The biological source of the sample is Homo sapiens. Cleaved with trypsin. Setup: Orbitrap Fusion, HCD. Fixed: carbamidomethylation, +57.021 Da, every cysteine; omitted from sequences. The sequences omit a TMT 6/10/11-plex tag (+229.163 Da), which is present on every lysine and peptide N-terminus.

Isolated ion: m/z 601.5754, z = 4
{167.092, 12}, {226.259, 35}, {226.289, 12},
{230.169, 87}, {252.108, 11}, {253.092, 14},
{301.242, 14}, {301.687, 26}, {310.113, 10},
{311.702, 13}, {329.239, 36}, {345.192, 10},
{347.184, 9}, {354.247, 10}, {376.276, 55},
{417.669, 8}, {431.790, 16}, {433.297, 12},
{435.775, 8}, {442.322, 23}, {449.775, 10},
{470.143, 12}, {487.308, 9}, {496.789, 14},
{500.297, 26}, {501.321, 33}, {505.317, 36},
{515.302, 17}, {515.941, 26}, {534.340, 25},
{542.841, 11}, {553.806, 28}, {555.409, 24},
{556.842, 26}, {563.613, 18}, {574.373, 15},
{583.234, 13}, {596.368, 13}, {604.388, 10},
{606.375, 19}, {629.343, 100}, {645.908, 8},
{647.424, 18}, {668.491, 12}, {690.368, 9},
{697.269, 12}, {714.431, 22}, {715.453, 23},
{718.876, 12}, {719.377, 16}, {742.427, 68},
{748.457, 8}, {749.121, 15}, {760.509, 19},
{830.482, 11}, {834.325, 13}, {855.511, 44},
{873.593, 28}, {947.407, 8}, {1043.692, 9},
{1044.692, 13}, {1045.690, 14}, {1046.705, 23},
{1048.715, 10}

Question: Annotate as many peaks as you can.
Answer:
| m/z | ion |
|---|---|
| 376.276 | y1 |
| 505.317 | y2 |
| 301.687 | y3(2+) |
| 715.453 | y4 |
| 830.482 | y5 |
| 345.192 | b1 |
| 515.302 | b3 |
| 629.343 | b4 |
| 742.427 | b5 |
| 855.511 | b6 |
| 496.789 | b7(2+) |
| 553.806 | b8(2+) |
| 690.368 | b10(2+) |
| 718.876 | b11(2+) |
| 563.613 | b13(3+) |
| 487.308 | a3 |
| 714.431 | a5 |
| 310.113 | GHD internal |
| 470.143 | CGHD internal |
| 230.169 | tag ion |
| 719.377 | b11(2+) M+1 |

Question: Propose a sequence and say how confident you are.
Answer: DLGNIIHNLCGHDLPEK - confident